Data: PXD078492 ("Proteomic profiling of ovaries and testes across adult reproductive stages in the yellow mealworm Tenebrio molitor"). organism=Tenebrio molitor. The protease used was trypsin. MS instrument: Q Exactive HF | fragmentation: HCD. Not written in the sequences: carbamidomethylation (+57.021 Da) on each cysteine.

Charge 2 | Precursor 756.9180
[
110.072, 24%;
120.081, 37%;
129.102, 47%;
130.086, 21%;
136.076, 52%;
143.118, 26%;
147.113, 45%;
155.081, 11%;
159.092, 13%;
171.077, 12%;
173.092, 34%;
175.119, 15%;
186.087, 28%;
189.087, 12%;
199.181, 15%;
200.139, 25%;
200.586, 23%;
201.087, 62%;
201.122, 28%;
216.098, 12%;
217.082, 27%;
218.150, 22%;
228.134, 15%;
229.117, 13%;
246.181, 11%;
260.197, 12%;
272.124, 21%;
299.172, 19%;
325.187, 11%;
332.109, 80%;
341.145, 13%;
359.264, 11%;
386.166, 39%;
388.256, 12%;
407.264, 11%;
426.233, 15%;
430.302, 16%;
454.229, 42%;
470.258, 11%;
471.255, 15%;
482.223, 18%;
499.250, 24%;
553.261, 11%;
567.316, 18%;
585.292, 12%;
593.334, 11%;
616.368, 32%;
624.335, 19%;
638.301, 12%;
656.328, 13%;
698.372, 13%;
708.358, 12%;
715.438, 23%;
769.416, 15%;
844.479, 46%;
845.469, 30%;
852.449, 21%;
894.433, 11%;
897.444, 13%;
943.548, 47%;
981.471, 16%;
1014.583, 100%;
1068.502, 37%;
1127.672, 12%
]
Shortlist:
1. AEANIAVEVGEALVK [99%]
Chemical formula: C66H113N17O23; Precursor mass error: +1.3 ppm; Bond coverage: 12 of 14; Observed mass: 1511.821 Da; Stretches of unproven order: A1-E2, G10-E11
What each peak is: y1 147.11 | y2 246.18 | y3 359.26 | y4 430.30 | y6 616.37 | y7 715.44 | y8 844.48 | y9 943.55 | y10 1014.58 | y11 1127.67 | b2 201.09 | b3 272.12 | b4 386.17 | b5 499.25 | y1-H2O 129.10 | y1-NH3 130.09 | b5-NH3 482.22 | b6-NH3 553.26 | a2 173.09 | a5 471.26 | int. ANI 299.17